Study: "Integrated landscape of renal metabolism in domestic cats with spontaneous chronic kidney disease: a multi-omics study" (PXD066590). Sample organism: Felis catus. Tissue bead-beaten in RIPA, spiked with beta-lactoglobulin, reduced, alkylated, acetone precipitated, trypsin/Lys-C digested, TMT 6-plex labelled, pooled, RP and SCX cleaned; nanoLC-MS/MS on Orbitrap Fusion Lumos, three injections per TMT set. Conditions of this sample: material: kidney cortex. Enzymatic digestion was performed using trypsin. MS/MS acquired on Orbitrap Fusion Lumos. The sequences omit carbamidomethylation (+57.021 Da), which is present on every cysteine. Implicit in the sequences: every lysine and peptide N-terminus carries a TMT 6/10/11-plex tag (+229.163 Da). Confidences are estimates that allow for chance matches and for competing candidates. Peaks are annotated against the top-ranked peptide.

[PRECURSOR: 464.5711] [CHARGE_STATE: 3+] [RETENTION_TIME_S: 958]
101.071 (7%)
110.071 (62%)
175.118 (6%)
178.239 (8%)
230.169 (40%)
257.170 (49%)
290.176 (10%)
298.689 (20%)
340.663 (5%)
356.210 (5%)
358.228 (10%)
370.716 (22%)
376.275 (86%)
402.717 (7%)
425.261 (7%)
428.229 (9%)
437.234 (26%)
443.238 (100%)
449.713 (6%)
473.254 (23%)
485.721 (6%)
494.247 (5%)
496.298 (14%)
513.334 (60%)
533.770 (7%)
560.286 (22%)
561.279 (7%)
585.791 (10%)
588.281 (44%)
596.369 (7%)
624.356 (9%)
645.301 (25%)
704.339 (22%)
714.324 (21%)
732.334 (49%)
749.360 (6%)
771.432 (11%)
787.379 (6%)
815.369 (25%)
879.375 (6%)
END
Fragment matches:
- 376.28: y1+
- 513.33: y2+
- 257.17: y2++
- 402.72: y5++
- 358.23: b1+
- 473.25: b2+
- 588.28: b3+
- 645.30: b4+
- 732.33: b5+
- 879.38: b6+
- 596.37: y3-CH4SO+
- 370.72: y5-CH4SO++
- 714.32: b5-H2O+
- 815.37: b6-CH4SO+
- 560.29: a3+
- 704.34: a5+
- 443.24: p-CH4SO+++
- 101.07: Imm-Q
- 110.07: Imm-H
- 230.17: cleaved tag
First choice: QDDGSM[Oxidation]HK
Estimated confidence: high, 99%
Formula: C51[13C]8H96N14[15N]2O20S
Calculated monoisotopic mass: 1390.6917 Da
Precursor error: -0.1 ppm
Explained intensity: 79%
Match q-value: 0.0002
From protein: Protein-glutamine gamma-glutamyltransferase 2 (TGM2, A0ABI7XYT1)
Stretches of unproven order: none